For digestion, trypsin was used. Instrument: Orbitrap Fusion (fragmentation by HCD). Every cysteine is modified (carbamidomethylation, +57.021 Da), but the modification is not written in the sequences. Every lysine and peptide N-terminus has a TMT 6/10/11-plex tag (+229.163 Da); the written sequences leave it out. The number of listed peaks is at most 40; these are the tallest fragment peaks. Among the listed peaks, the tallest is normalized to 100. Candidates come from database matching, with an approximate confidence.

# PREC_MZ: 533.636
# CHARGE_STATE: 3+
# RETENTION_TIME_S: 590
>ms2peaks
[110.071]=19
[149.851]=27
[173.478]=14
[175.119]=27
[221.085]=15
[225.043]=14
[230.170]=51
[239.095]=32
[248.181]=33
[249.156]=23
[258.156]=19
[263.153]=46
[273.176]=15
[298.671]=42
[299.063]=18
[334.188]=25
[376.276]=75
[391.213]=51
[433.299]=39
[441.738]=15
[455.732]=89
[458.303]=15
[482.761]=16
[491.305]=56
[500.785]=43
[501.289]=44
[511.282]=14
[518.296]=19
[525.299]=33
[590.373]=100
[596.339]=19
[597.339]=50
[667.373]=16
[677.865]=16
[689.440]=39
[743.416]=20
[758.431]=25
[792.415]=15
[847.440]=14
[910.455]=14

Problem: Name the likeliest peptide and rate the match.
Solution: GTHAANEVVDK
Estimated confidence: 99%

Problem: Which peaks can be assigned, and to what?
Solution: imm. H (110.071) | tag ion (230.170) | b3^2 (263.153) | b4^2 (298.671) | b5^2 (334.188) | y1 (376.276) | b6^2 (391.213) | b7^2 (455.732) | y2 (491.305) | b3 (525.299) | y3 (590.373) | b4 (596.339) | b5 (667.373) | y4 (689.440) | b7 (910.455)

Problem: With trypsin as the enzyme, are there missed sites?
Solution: It has none.

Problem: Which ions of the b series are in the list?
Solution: b3, b4, b5, b6 and b7.